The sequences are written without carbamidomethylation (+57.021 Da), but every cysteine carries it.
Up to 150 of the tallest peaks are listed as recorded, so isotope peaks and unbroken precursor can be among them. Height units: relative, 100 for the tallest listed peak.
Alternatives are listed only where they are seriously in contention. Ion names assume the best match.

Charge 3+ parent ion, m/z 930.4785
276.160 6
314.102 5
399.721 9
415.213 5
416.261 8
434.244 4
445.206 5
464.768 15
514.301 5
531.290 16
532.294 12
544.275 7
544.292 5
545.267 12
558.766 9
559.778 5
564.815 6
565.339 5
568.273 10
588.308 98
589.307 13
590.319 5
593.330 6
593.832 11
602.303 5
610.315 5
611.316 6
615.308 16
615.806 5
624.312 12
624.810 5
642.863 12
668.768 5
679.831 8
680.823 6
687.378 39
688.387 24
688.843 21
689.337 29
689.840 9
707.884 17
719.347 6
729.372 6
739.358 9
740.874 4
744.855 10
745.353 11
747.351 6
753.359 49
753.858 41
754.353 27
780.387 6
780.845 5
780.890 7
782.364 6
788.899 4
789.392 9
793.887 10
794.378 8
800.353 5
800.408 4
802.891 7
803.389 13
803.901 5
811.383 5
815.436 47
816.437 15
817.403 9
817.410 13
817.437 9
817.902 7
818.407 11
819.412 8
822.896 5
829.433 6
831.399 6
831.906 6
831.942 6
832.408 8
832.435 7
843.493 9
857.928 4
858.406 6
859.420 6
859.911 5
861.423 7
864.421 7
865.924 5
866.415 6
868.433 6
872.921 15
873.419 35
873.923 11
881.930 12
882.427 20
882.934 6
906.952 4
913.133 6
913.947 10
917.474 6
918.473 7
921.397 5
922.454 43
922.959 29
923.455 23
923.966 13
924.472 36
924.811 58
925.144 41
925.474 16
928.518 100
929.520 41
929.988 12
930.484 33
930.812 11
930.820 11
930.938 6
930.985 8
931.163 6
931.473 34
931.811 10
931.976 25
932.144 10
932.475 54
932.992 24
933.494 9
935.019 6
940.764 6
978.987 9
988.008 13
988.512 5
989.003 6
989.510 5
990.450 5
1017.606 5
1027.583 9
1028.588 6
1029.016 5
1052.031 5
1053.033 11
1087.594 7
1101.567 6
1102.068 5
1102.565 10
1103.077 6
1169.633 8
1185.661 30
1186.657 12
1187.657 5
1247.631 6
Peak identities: 416.261 is y(4), 531.290 is y(5), 588.308 is y(6), 687.378 is y(7), 815.436 is y(8), 928.518 is y(9), 464.768 is y(9)^2, 1027.583 is y(10), 514.301 is y(10)^2, 564.815 is y(11)^2, 1185.661 is y(12), 593.330 is y(12)^2, 642.863 is y(13)^2, 1247.631 is b(12), 624.312 is b(12)^2, 688.843 is b(13)^2, 753.359 is b(14)^2, 802.891 is b(15)^2, 831.399 is b(16)^2, 881.930 is b(17)^2, 988.008 is b(19)^2, 1052.031 is b(20)^2, 1101.567 is b(21)^2, 800.408 is b(7)-H2O, 558.766 is b(11)-H2O^2, 615.308 is b(12)-H2O^2, 679.831 is b(13)-H2O^2, 744.855 is b(14)-NH3^2, 793.887 is b(15)-H2O^2, 794.378 is b(15)-NH3^2, 822.896 is b(16)-NH3^2, 872.921 is b(17)-H2O^2, 873.419 is b(17)-NH3^2, 922.454 is b(18)-H2O^2, 978.987 is b(19)-H2O^2, 924.472 is prec-H2O^3, 930.484 is prec^3, 589.307 is y(6) iso1, 615.806 is b(12)-H2O^2 iso1, 624.810 is b(12)^2 iso1, 688.387 is y(7) iso1, 745.353 is b(14)-NH3^2 iso1, 753.858 is b(14)^2 iso1, 754.353 is b(14)^2 iso2, 803.389 is b(15)^2 iso1, 816.437 is y(8) iso1, 817.437 is y(8) iso2, 831.906 is b(16)^2 iso1, 832.408 is b(16)^2 iso2, 873.923 is b(17)-NH3^2 iso1, 882.427 is b(17)^2 iso1, 882.934 is b(17)^2 iso2, 922.959 is b(18)-H2O^2 iso1, 923.455 is b(18)-H2O^2 iso2, 924.811 is prec-H2O^3 iso1, 925.144 is prec-H2O^3 iso2, 925.474 is prec-H2O^3 iso3, 929.520 is y(9) iso1, 930.812 is prec^3 iso1, 930.820 is prec^3 iso1, 988.512 is b(19)^2 iso1, 1028.588 is y(10) iso1, 1102.068 is b(21)^2 iso1, 1102.565 is b(21)^2 iso2, 1103.077 is b(21)^2 iso3, 1186.657 is y(12) iso1, 1187.657 is y(12) iso2
Assignment: KQVEGFESGATLEEVGTVLQVGDGIAR, probability 0.90
Modifications: none
Error: -3.8 ppm
Backbone bonds with an ion: 12 of 26
Source protein: ATP synthase subunit alpha (atpA, A0A444W1Z4)
Measured neutral mass: 2788.414 Da

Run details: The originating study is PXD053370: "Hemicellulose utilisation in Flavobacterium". The sample derives from Flavobacterium sp. F52. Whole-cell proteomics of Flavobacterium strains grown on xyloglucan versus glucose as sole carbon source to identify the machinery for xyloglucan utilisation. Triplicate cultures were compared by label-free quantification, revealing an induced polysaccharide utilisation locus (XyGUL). Sample details: material: whole cells; medium: minimal A medium with glucose. The protein sample was treated with trypsin for digestion. Which instrument? Orbitrap Fusion.